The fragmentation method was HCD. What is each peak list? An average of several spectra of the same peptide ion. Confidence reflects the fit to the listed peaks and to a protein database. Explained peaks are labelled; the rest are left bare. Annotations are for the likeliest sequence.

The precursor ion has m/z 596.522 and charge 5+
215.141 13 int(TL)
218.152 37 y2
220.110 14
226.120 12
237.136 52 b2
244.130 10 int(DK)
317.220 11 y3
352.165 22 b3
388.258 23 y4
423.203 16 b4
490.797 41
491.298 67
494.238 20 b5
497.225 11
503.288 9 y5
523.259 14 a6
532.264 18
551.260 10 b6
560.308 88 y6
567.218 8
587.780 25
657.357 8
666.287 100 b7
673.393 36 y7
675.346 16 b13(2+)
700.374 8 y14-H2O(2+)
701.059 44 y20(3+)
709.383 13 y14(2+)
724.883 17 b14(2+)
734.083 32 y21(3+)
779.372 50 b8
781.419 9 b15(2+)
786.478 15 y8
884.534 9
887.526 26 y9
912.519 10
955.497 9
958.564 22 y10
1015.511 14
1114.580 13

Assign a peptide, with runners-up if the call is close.
VHDAAGDIVSLRDVIESDKATLLGDAVAK (almost certain, 99%)

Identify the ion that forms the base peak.
m/z 666.287 = b7; the first 7 residues (VHDAAGD), charge 1+.